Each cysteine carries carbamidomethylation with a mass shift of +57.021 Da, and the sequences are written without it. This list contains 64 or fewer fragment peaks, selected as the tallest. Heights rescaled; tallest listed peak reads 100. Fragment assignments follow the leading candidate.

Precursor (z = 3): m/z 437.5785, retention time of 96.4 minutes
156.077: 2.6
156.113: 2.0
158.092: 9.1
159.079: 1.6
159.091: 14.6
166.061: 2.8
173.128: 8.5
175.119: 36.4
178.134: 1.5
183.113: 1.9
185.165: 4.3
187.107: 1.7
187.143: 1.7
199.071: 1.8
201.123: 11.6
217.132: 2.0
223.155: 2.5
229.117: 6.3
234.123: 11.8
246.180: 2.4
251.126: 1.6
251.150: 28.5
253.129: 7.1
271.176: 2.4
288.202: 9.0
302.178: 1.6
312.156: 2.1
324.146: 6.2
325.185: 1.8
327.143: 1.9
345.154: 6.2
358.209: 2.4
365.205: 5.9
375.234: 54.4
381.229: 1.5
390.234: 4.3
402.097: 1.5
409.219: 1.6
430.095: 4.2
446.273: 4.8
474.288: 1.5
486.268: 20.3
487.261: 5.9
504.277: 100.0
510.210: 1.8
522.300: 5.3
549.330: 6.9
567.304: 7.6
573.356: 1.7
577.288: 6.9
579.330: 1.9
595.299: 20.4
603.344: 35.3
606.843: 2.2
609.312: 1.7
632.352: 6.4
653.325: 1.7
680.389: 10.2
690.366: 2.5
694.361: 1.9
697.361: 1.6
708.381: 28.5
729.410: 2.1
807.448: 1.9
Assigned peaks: y_1 = 175.119, y_2 = 288.202, y_3 = 375.234, y_4 = 504.277, y_5 = 603.344, y_5++ = 302.178, b_2 = 251.150, b_5 = 595.299, b_6 = 708.381, b_7 = 807.448, y_1-NH3 = 158.092, y_2-NH3 = 271.176, y_3-NH3 = 358.209, y_4-H2O = 486.268, b_5-H2O = 577.288, b_6-H2O = 690.366, a_2 = 223.155, a_5 = 567.304, a_6 = 680.389, SI-CO internal = 173.128, SI-H2O internal = 183.113, SI internal = 201.123, VE internal = 229.117, HW internal = 324.146, WTG-H2O internal = 327.143, WTG internal = 345.154, W immonium = 159.091
Interpretation: LHWTGLVESIR
Chance of being right: 0.99
Other candidates: none
Modifications: none
Calculated monoisotopic mass: 1309.7143 Da
Explained intensity: 79%
Cleavages seen: 7 of 10
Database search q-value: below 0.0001
Order taken from the database: L1-H2, W3-G5

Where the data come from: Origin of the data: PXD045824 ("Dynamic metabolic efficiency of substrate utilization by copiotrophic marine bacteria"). Species in the dataset: Alteromonas macleodii and Ruegeria pomeroyi DSS-3. The sample: strain: DSS-3; material: cells; medium: acetate. The peptides come from proteins digested with trypsin. Note that the instrument was Orbitrap Fusion.